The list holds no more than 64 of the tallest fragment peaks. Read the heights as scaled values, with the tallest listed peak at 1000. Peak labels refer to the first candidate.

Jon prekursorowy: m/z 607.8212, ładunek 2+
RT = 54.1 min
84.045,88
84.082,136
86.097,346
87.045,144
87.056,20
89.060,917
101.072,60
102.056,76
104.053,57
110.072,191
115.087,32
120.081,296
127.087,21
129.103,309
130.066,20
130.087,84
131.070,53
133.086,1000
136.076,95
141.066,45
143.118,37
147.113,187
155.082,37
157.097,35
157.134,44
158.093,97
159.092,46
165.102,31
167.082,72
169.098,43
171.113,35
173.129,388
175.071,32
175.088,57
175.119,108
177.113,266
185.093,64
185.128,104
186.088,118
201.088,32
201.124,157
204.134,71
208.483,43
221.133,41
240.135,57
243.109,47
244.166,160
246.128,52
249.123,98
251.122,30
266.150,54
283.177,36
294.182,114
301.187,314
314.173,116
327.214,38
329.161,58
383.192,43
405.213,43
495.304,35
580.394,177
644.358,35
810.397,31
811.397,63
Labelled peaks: y1 (147.113); y2 (244.166); y6 (644.358); b2 (201.124); y1-H2O (129.103); y1-NH3 (130.087); y6-NH3++ (314.173); b4-H2O (383.192); a2 (173.129); imm. E-H2O (84.045); imm. K-NH3 (84.082); imm. L/I (86.097); imm. E (102.056)
Call: SLEAAVDVSVPK
Conf.: 60%
Also possible: -
Observed mass: 1213.628 Da

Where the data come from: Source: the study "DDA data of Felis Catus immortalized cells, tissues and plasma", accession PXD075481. Source organism: Felis catus. The sample: material: brain tissue; health: healthy. Cleaved with trypsin. How were the spectra acquired? On Q Exactive HF, using HCD.